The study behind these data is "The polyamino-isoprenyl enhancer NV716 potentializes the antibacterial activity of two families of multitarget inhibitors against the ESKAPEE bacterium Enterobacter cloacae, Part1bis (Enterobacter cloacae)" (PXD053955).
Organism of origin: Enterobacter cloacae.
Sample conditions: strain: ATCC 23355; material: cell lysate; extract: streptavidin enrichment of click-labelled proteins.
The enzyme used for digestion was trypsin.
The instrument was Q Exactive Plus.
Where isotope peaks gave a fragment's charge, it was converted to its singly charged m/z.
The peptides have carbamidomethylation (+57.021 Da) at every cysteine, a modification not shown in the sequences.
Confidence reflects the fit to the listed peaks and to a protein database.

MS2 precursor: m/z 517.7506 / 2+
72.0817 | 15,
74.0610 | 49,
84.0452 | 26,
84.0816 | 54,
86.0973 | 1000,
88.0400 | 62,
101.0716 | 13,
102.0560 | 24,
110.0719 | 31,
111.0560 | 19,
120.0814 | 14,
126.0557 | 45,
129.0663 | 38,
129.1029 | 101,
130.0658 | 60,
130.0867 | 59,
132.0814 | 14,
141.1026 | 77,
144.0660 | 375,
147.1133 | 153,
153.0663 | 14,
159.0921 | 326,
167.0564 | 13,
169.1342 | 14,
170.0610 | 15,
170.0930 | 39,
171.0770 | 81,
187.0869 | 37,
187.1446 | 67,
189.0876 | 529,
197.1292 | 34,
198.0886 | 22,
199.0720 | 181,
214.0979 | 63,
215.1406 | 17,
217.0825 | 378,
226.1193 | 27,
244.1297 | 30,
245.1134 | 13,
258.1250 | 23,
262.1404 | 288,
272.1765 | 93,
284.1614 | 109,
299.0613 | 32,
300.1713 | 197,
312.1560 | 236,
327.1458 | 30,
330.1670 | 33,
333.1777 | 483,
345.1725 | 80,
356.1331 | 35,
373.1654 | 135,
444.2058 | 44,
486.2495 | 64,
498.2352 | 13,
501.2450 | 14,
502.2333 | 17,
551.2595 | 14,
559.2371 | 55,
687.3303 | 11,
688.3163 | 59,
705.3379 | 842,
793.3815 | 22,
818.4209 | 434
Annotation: 74.0610 = immonium T, 84.0816 = immonium K-17, 86.0973 = immonium L/I, 88.0400 = a1, 129.1029 = y1-18, 130.0867 = y1-17, 147.1133 = y1, 159.0921 = immonium W, 187.1446 = internal TL-28, 189.0876 = a2, 197.1292 = internal TL-18, 199.0720 = b2-18, 215.1406 = internal TL, 217.0825 = b2, 244.1297 = y2-18, 245.1134 = y2-17, 258.1250 = internal WA, 262.1404 = y2, 272.1765 = internal LW-28, 300.1713 = internal LW, 312.1560 = b3-18, 330.1670 = b3, 333.1777 = y3, 345.1725 = internal WW-28, 373.1654 = internal WW, 444.2058 = internal WWA, 486.2495 = internal LWW, 498.2352 = b4-18, 501.2450 = y4-18, 502.2333 = y4-17, 687.3303 = y5-18, 688.3163 = y5-17, 705.3379 = y5, 818.4209 = y6
What it could be:
1. DTLWWADK | 99%
Modified residues: none | Chemical formula: C49H67N11O14 | Monoisotopic mass: 1033.4869 Da | Precursor mass error: -0.2 ppm | Intensity explained: 82% | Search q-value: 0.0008 | Measured neutral mass: 1033.487 Da